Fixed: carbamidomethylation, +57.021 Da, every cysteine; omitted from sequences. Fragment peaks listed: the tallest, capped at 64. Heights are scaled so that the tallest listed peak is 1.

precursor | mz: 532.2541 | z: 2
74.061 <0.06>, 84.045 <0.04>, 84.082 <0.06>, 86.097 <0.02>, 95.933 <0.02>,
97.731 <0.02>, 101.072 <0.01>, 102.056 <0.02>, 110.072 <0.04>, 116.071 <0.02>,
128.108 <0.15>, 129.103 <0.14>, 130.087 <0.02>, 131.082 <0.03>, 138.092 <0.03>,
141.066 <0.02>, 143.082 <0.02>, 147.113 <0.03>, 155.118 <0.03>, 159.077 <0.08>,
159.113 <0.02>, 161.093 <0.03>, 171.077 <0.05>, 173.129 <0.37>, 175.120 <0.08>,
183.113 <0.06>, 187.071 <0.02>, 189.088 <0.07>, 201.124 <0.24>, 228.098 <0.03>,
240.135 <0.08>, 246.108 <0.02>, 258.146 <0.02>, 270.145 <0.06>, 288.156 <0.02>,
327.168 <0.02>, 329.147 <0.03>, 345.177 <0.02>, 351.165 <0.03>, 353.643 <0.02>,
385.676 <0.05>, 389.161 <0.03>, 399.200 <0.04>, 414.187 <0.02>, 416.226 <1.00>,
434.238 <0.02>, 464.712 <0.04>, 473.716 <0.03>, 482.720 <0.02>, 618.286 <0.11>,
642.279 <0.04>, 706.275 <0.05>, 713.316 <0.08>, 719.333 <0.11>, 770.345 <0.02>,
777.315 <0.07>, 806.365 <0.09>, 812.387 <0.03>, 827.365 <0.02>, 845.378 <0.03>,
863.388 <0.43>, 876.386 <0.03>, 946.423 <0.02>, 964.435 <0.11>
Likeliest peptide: VTGSTSDPGSR
Confidence in the match: very high, 99%
Runners-up: -
Formula: C41H70N14O19
Calculated monoisotopic mass: 1062.4942 Da
Error: -0.5 ppm
Intensity explained: 71%
Backbone bonds with an ion: 7 of 10
From protein: Ubiquitin carboxyl-terminal hydrolase CYLD (Cyld, Q80TQ2)
Protein's organism: Mus musculus
Measured neutral mass: 1062.494 Da
Residues the ladder does not order: S6-D7, P8-S10
Fragment matches: 416.226: y4 | 863.388: y9 | 173.129: a2 | 201.124: b2 | 618.286: y6 | 719.333: y7 | 964.435: y10 | 806.365: y8 | 240.135: b3-H2O | 159.077: internal TG | 175.120: y1 | 189.088: internal ST | 74.061: immonium T | 183.113: b2-H2O | 171.077: internal ST-H2O | 399.200: y4-NH3 | 473.716: y10-H2O²⁺ | 351.165: y7-H2O²⁺ | 228.098: internal TGS-H2O | 131.082: internal TG-CO | 161.093: internal ST-CO | 845.378: y9-H2O | 246.108: internal TGS | 141.066: internal TG-H2O | 345.177: b4 | 327.168: b4-H2O | 258.146: b3 | 482.720: y10²⁺ | 946.423: y10-H2O

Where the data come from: Sample from Mus musculus. Conditions of this sample: material: whole brain; genotype: wild type (Grb2 fl/fl control). The digest was prepared with trypsin. Setup: Q Exactive Plus, HCD.